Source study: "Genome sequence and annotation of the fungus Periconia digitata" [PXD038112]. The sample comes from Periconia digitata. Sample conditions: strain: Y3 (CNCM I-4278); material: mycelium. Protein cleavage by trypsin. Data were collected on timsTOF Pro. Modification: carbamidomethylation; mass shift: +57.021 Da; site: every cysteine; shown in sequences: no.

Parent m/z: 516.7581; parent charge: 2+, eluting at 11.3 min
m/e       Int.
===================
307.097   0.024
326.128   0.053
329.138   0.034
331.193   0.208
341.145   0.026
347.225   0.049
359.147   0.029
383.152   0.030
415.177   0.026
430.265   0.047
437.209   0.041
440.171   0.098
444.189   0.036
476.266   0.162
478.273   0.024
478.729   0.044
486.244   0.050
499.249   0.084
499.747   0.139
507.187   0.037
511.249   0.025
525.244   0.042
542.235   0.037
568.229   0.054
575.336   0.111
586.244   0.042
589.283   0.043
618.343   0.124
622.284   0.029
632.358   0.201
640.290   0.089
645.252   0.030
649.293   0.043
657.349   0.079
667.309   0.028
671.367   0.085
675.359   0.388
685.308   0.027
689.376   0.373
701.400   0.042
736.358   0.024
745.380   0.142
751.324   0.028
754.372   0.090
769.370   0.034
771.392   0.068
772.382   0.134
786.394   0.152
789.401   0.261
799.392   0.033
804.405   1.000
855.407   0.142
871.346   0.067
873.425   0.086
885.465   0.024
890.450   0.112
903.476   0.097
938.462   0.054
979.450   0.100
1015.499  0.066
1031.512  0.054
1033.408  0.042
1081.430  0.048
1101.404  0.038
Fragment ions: y3 +TVK at 347.225; y4 +E at 476.266; y5 +V at 575.336; y6 +G at 632.358; y7 +G at 689.376; y8 +D at 804.405; y9 +V at 903.476; y7-H2O at 671.367; y8-H2O at 786.394; y9-H2O at 885.465; b3-H2O at 326.128; b4-H2O at 383.152; b5-H2O at 440.171
Suggested sequence: EVDGGVETVK
Certainty: 99%
PTMs: none; Elemental formula: C43H73N11O18; Monoisotopic mass: 1031.5135 Da; Precursor mass error: -11.5 ppm; Protein: Probable electron transfer flavoprotein subunit beta (PDIGIT_LOCUS10051, A0A9W4UJ60); Protein's organism: Periconia digitata